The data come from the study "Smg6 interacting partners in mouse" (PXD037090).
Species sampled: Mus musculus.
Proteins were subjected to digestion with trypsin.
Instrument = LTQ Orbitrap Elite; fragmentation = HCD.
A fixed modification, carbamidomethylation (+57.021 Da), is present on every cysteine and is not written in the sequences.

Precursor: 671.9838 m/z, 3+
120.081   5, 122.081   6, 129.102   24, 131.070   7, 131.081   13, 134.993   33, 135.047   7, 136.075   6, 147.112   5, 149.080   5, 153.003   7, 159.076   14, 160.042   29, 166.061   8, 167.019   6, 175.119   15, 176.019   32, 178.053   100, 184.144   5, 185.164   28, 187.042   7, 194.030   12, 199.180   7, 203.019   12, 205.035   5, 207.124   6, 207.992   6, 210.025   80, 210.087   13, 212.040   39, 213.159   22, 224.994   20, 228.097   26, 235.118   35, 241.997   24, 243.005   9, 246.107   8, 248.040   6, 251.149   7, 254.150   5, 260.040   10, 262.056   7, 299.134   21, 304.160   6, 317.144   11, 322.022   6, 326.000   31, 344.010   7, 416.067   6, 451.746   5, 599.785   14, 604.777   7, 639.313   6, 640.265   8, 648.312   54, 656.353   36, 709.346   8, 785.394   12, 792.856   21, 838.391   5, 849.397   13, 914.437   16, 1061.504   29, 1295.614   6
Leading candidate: ASSAISSDPHFEEPGPMVR [almost certain]
Molecular formula: C86H132N24O30S
Calculated monoisotopic mass: 2012.9262 Da
Precursor error: +1.7 ppm
Matched intensity: 30%
Bond coverage: 11 of 18
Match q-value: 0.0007
Protein match: Protein PRRC2A (Prrc2a, Q7TSC1)
Protein's organism: Mus musculus
Observed mass: 2012.930 Da
Order not shown by the fragments: A1-S2, S6-D8, P14-V18
Peak labels:
120.081   5 <imm F>, 122.081   6 <n/a>, 129.102   24 <n/a>, 131.070   7 <n/a>, 131.081   13 <a2>, 134.993   33 <n/a>, 135.047   7 <n/a>, 136.075   6 <n/a>, 147.112   5 <n/a>, 149.080   5 <n/a>, 153.003   7 <n/a>, 159.076   14 <b2>, 160.042   29 <n/a>, 166.061   8 <n/a>, 167.019   6 <n/a>, 175.119   15 <y1>, 176.019   32 <n/a>, 178.053   100 <n/a>, 184.144   5 <n/a>, 185.164   28 <n/a>, 187.042   7 <n/a>, 194.030   12 <n/a>, 199.180   7 <n/a>, 203.019   12 <n/a>, 205.035   5 <n/a>, 207.124   6 <n/a>, 207.992   6 <n/a>, 210.025   80 <n/a>, 210.087   13 <n/a>, 212.040   39 <n/a>, 213.159   22 <n/a>, 224.994   20 <n/a>, 228.097   26 <b3-18>, 235.118   35 <n/a>, 241.997   24 <n/a>, 243.005   9 <n/a>, 246.107   8 <b3>, 248.040   6 <n/a>, 251.149   7 <n/a>, 254.150   5 <n/a>, 260.040   10 <n/a>, 262.056   7 <n/a>, 299.134   21 <b4-18>, 304.160   6 <n/a>, 317.144   11 <b4>, 322.022   6 <n/a>, 326.000   31 <n/a>, 344.010   7 <n/a>, 416.067   6 <n/a>, 451.746   5 <n/a>, 599.785   14 <y10(2+)>, 604.777   7 <n/a>, 639.313   6 <y11-18(2+)>, 640.265   8 <n/a>, 648.312   54 <y11(2+)>, 656.353   36 <y6>, 709.346   8 <n/a>, 785.394   12 <y7>, 792.856   21 <y14(2+)>, 838.391   5 <n/a>, 849.397   13 <y15(2+)>, 914.437   16 <y8>, 1061.504   29 <y9>, 1295.614   6 <y11>